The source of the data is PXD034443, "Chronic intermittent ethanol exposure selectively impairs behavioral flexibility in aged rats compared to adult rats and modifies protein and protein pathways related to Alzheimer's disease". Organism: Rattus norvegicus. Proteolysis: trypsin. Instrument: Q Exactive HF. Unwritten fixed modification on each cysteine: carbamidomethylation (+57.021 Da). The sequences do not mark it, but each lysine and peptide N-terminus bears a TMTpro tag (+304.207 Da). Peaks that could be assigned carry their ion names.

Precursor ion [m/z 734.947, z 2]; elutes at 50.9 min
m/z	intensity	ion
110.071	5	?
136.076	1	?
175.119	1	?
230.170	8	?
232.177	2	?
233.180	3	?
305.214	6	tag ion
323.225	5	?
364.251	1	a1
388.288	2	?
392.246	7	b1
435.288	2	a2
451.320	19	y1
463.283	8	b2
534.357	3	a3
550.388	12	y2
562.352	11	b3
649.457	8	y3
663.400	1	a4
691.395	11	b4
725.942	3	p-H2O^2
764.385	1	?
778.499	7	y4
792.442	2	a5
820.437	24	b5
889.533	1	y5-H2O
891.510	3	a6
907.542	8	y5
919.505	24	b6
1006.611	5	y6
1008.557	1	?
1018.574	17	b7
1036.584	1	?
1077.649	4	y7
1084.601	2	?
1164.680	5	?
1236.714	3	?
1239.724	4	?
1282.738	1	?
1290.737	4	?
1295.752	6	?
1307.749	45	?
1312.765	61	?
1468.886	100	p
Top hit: SAVEEVVK (confidence 99%)
Mods: only the fixed ones | Molecular formula: C53[13C]14H115N11[15N]4O20 | Calculated monoisotopic mass: 1467.8794 Da | Matched intensity: 64% | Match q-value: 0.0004 | Observed mass: 1467.879 Da | Order taken from the database: none